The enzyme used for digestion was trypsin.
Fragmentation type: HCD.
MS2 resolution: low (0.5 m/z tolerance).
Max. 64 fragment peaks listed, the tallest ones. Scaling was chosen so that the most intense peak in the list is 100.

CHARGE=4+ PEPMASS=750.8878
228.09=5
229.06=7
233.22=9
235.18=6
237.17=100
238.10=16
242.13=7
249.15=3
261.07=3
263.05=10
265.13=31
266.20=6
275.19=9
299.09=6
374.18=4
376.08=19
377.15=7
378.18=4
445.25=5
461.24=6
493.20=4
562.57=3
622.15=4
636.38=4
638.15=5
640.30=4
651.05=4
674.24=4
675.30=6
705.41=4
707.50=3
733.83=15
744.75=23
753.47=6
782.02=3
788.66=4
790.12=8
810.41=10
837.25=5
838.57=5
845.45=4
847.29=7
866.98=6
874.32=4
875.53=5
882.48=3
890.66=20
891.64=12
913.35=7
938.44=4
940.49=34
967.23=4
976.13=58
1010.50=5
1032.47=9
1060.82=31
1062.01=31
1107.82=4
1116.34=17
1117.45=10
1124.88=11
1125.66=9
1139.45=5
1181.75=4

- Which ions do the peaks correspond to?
  275.19 y2+; 374.18 y3+; 445.25 y4+; 675.30 y6+; 845.45 y8+; 733.83 y13++; 790.12 y14++; 890.66 y16++; 1032.47 y19++; 1060.82 y20++; 1124.88 y21++; 265.13 b2+; 493.20 b4+; 640.30 b5+; 753.47 b6+; 938.44 b8+; 237.17 a2+

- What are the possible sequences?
  TYLDFIQGIAVSNLGHC(+57.02)HEAVTEAVKK
Confidence in the match: 99%
Not ruled out: -